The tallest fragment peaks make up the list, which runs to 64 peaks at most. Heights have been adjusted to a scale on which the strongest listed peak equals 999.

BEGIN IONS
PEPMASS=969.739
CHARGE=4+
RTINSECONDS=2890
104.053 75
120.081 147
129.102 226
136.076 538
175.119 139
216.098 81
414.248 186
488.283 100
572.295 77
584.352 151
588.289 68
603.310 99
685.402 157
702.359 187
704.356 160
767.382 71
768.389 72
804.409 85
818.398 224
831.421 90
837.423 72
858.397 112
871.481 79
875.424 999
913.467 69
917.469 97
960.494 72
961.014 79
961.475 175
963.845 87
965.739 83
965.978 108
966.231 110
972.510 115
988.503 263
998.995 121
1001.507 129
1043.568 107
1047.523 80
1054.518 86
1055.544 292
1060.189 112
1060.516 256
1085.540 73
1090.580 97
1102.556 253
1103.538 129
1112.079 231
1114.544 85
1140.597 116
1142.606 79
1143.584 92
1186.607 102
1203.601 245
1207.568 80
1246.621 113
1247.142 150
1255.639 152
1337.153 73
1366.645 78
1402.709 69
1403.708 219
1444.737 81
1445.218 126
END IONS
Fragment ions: y_1 175.12 | y_4 488.28 | y_5 603.31 | y_6 704.36 | y_7 818.40 | y_8 875.42 | y_9 988.50 | y_10 1102.56 | y_11 1203.60 | y_12 1366.65 | b_11 1402.71 | b_15++ 917.47 | b_16++ 999.00 | b_17++ 1055.54 | b_18++ 1112.08 | b_19++ 1140.60 | b_21++ 1255.64 | b_21+++ 837.42 | b_22++ 1337.15 | b_24++ 1444.74 | y_8-NH3 858.40 | y_10-NH3 1085.54 | y_20-NH3++ 1114.54 | b_21-H2O++ 1246.62 | b_21-NH3++ 1247.14 | internal TN 216.10 | imm. M 104.05 | imm. F 120.08 | imm. Y 136.08
Suggested sequence: FVKEYRDSTYLKTAMYLLGETYTNLGNTDEAIR - 99%
Modified residues: none
Share of listed intensity explained: 56%
Bonds covered: 16 of 32
Taxon: Akkermansia muciniphila
Observed mass: 3874.927 Da
Residues whose order the peaks leave open: F1-L11, K12-M15, E20-T21, E30-I32

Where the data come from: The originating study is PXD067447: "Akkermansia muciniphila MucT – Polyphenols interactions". The sample material stems from Akkermansia muciniphila ATCC BAA-835. The sample: strain: MucT (ATCC BAA-835); material: cells; medium: basal medium; treatment: vehicle control; time: 12 h. The protease used was trypsin. Data were collected with HCD fragmentation on Orbitrap Exploris 480.